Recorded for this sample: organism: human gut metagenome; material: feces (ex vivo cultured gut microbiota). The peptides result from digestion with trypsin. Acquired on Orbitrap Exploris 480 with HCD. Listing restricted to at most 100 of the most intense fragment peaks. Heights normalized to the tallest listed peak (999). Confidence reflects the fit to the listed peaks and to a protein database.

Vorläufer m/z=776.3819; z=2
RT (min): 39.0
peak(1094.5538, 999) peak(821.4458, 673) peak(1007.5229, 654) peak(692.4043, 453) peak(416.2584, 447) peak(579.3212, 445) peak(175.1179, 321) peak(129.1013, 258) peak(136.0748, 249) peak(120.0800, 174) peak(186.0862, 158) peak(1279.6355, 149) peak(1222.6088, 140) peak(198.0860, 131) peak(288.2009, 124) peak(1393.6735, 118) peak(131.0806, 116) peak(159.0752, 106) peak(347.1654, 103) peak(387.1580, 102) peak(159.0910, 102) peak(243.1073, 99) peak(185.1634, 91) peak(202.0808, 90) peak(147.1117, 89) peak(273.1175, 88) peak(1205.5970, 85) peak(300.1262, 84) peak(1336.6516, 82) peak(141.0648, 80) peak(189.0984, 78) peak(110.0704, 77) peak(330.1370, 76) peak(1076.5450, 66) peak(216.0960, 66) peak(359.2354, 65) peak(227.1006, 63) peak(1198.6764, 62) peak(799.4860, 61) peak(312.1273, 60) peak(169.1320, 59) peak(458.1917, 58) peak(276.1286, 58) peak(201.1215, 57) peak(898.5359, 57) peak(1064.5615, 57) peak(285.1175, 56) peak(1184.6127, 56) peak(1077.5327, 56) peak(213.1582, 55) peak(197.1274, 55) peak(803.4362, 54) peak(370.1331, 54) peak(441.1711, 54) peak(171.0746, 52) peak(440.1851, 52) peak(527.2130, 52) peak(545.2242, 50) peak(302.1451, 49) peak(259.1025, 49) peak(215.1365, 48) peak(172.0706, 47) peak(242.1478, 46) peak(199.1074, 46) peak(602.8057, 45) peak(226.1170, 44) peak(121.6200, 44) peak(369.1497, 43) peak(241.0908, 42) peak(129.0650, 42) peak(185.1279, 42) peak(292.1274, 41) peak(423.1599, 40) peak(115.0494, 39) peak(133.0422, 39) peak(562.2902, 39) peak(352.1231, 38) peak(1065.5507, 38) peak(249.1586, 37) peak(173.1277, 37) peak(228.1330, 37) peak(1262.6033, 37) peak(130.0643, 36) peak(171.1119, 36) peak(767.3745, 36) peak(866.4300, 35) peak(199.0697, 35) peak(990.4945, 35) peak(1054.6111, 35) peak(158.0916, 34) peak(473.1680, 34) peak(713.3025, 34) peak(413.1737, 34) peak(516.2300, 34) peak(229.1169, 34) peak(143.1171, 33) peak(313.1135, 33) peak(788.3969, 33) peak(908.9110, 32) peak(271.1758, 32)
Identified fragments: 115.0494 internal GG, 129.0650 internal GA, 131.0806 a2, 136.0748 Y immonium, 141.0648 b2-H2O, 158.0916 y1-NH3, 159.0752 b2, 159.0910 W immonium, 172.0706 internal GGG, 175.1179 y1, 185.1279 internal AL, 186.0862 internal GQ, 198.0860 b3-H2O, 202.0808 internal SGG, 216.0960 b3, 242.1478 internal GAL, 243.1073 internal GGQ, 259.1025 internal SGGG, 271.1758 y2-NH3, 273.1175 b4, 288.2009 y2, 292.1274 internal YGA, 300.1262 internal GGGQ, 302.1451 a5, 312.1273 b5-H2O, 330.1370 b5, 359.2354 y3, 416.2584 y4, 440.1851 b6-H2O, 441.1711 b6-NH3, 458.1917 b6, 527.2130 b7-H2O, 545.2242 b7, 562.2902 y5-NH3, 579.3212 y5, 602.8057 y10-H2O²⁺, 692.4043 y6, 767.3745 precursor-H2O²⁺, 803.4362 y7-H2O, 821.4458 y7, 990.4945 y8-NH3, 1007.5229 y8, 1076.5450 y9-H2O, 1077.5327 y9-NH3, 1094.5538 y9, 1222.6088 y10, 1262.6033 y11-NH3, 1279.6355 y11, 1336.6516 y12, 1393.6735 y13
Candidate sequences:
1. ASGGGQSWELYGALR [0.99]
Mods: none
Mass error: +1.0 ppm
Explained intensity: 72%
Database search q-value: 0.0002
Residues the ladder does not order: A1-S2